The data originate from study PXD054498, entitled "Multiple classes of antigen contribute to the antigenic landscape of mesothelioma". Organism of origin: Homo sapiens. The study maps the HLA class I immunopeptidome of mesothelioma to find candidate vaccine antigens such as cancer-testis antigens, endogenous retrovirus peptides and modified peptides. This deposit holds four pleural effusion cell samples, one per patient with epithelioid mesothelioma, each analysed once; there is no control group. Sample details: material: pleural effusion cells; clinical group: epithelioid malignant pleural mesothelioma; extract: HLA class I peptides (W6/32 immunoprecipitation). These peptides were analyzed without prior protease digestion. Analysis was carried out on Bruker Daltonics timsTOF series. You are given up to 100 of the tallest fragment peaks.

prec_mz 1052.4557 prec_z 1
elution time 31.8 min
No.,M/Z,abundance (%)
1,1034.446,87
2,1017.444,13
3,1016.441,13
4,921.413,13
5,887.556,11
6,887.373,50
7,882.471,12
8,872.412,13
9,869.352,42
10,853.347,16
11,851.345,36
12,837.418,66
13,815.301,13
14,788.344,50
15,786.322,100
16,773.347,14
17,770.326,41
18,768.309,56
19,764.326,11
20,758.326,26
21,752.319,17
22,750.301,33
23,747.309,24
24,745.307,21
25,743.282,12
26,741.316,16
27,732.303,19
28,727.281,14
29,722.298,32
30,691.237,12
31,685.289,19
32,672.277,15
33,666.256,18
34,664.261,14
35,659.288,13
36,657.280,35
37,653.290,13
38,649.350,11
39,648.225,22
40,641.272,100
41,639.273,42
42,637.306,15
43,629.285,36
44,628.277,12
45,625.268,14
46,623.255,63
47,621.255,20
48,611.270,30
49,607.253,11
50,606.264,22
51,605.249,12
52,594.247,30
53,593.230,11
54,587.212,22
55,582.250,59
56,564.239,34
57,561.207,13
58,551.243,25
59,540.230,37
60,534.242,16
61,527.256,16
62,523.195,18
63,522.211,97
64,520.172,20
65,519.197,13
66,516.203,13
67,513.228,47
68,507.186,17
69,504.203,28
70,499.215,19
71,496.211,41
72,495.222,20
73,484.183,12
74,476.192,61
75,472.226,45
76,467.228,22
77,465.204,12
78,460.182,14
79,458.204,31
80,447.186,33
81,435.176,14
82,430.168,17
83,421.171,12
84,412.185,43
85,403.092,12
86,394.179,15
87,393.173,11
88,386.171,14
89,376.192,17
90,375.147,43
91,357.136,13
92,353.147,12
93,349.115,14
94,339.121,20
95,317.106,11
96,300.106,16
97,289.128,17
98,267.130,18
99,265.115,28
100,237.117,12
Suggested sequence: TYFTSGETF
Match confidence: secure, 99%
Close rivals: none found
Elemental formula: C49H65N9O17
Calculated monoisotopic mass: 1051.4498 Da
Protein: Protein piccolo (PCLO, Q9Y6V0)
Location: 2359-2367
Protein's organism: Homo sapiens
Observed mass: 1051.448 Da
Residues whose order the peaks leave open: T1-Y2, S5-G6
Assignments: 641.272 = y6, 786.322 = b7, 522.211 = y5-H2O, 1034.446 = parent-H2O, 623.255 = y6-H2O, 582.250 = b5-H2O, 768.309 = b7-H2O, 887.373 = b8, 788.344 = y7, 513.228 = b4, 375.147 = internal-TSGE, 412.185 = b3, 639.273 = b6-H2O, 869.352 = b8-H2O, 770.326 = y7-H2O, 540.230 = y5, 629.285 = a6, 657.280 = b6, 265.115 = b2, 758.326 = a7, 495.222 = b4-H2O, 499.215 = internal-YFTS, 267.130 = y2, 435.176 = y4-H2O, 237.117 = a2, 393.173 = internal-FTSG